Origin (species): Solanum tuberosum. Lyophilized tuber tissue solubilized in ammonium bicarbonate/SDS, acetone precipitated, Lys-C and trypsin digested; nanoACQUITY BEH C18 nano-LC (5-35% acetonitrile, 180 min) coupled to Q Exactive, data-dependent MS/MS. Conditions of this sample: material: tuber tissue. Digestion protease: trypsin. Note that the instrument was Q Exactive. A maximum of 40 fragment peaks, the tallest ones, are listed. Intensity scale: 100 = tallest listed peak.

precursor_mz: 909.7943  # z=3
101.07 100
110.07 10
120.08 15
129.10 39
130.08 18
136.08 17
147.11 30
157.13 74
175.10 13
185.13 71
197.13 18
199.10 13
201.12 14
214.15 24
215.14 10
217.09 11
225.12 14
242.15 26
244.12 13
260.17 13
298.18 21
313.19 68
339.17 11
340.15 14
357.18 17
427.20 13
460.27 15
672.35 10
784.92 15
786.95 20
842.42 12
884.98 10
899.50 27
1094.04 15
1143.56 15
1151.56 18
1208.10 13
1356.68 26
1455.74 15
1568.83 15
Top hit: ALQLDSSEDTVLVNVEDARPDEAIK
Confidence in the match: 99%
Calculated mass: 2726.3610 Da
Matched intensity: 42%
Cleavages seen: 13 of 24
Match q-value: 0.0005
Protein: Tr-type G domain-containing protein (KY290_028803, A0ABQ7UKV6)
Position in protein: 23-47
Annotation:
147.11  y1
185.13  b2
313.19  b3
357.18  int QLD
460.27  y4
672.35  y6
784.92  y14^2+
884.98  y16^2+
899.50  y8
1094.04  y20^2+
1143.56  y10
1151.56  y21^2+
1208.10  y22^2+
1356.68  y12
1455.74  y13
1568.83  y14